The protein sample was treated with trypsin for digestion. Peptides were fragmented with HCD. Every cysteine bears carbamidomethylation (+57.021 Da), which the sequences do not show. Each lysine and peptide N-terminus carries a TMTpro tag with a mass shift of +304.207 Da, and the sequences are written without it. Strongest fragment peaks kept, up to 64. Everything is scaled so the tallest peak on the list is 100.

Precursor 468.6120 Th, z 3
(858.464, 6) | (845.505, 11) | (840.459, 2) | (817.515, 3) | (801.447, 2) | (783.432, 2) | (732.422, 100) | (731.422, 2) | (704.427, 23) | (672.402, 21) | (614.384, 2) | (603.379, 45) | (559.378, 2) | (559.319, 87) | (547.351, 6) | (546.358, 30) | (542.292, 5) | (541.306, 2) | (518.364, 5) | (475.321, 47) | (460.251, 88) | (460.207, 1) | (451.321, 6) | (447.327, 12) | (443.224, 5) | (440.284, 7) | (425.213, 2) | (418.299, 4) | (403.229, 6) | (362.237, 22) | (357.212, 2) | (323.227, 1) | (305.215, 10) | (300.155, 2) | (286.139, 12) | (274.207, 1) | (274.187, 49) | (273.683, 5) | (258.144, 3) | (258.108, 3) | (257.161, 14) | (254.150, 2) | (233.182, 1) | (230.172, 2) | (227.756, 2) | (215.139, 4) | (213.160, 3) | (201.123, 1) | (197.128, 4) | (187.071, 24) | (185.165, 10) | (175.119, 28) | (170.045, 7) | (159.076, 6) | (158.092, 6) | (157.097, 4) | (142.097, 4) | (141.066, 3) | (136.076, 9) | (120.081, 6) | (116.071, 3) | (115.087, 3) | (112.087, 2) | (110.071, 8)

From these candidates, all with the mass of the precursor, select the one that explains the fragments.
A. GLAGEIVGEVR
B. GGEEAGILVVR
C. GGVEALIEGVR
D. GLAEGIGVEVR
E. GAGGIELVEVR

Final answer: A, GLAGEIVGEVR.

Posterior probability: 99%
Fragment annotation: 112.087 = imm R-NH3, 157.097 = int. VG, 158.092 = y_1-NH3, 159.076 = int. GE-CO, 175.119 = y_1, 185.165 = int. IV-CO, 187.071 = int. GE, 213.160 = int. IV, 257.161 = y_2-NH3, 258.108 = int. AGE, 274.187 = y_2, 286.139 = int. VGE, 300.155 = int. GEI, 305.215 = tag ion, 362.237 = b_1, 403.229 = y_3, 443.224 = y_4-NH3, 447.327 = a_2, 460.251 = y_4, 475.321 = b_2, 518.364 = a_3, 541.306 = y_5-H2O, 542.292 = y_5-NH3, 546.358 = b_3, 559.319 = y_5, 603.379 = b_4, 672.402 = y_6, 704.427 = a_5, 732.422 = b_5, 783.432 = y_7-H2O, 801.447 = y_7, 817.515 = a_6, 840.459 = y_8-H2O, 845.505 = b_6, 858.464 = y_8